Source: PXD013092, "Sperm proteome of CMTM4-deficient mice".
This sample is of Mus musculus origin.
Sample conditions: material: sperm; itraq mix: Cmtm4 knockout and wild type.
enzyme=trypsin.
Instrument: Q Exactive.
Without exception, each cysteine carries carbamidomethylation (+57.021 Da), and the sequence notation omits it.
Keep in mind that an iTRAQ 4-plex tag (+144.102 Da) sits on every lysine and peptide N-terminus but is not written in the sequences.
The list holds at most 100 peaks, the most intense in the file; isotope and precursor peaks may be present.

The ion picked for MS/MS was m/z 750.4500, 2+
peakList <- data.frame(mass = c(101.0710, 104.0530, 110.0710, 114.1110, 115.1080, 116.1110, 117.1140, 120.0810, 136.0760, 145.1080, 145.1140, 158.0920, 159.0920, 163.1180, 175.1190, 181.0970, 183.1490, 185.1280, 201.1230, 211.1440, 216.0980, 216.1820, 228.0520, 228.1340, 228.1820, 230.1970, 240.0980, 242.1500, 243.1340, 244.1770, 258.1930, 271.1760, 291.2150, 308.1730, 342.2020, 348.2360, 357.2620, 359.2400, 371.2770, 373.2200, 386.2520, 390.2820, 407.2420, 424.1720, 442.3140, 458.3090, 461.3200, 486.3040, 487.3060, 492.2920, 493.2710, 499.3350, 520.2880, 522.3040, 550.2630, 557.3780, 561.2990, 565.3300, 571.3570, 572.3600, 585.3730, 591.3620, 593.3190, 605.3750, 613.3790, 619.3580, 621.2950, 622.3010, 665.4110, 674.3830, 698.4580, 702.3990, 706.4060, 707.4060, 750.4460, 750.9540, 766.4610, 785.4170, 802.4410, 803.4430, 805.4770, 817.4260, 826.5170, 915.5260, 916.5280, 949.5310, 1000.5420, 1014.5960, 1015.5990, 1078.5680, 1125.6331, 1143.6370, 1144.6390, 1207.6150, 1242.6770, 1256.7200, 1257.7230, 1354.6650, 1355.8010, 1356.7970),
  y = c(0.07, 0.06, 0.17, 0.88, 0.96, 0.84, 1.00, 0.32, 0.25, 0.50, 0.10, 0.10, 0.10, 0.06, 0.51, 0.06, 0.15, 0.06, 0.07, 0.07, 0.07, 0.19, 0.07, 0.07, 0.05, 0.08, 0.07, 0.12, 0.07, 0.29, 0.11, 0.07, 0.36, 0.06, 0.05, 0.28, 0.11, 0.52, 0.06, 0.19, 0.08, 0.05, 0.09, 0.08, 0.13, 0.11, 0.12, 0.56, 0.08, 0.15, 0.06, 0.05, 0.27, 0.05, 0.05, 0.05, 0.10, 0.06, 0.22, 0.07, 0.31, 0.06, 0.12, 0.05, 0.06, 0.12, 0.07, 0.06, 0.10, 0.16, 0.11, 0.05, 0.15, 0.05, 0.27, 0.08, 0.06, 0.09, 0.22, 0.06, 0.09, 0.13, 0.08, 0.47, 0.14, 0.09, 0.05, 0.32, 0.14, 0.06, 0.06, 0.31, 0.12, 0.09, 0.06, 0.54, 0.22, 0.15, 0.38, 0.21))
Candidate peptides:
  VLEVLQLSDALR 0.99
PTMs: only the fixed ones; Precursor mass error: +0.9 ppm; Share of listed intensity explained: 62%; From protein: Cysteine--tRNA ligase, cytoplasmic (Cars1, Q9ER72); Protein positions: 690-701; Neutral mass: 1498.885 Da; Order not shown by the fragments: S8-D9, A10-L11
Peaks accounted for: immonium Q = 101.0710, reporter = 114.1110, reporter = 115.1080, reporter = 116.1110, reporter = 117.1140, cleaved tag = 145.1080, y1-NH3 = 158.0920, y1 = 175.1190, internal AL = 185.1280, internal LS = 201.1230, a1 = 216.1820, internal LQ = 242.1500, internal LE = 243.1340, b1 = 244.1770, y2-NH3 = 271.1760, internal LEV = 342.2020, b2 = 357.2620, y3 = 359.2400, a3 = 458.3090, b3 = 486.3040, b3 M+1 = 487.3060, a4 = 557.3780, y5 = 561.2990, b4 = 585.3730, y6 = 674.3830, b5 = 698.4580, parent++ = 750.4460, parent++ M+1 = 750.9540, y7-NH3 = 785.4170, y7 = 802.4410, y7 M+1 = 803.4430, b6 = 826.5170, y8 = 915.5260, y8 M+1 = 916.5280, y9 = 1014.5960, y9 M+1 = 1015.5990, y10-H2O = 1125.6331, y10 = 1143.6370, y10 M+1 = 1144.6390, y11 = 1256.7200, y11 M+1 = 1257.7230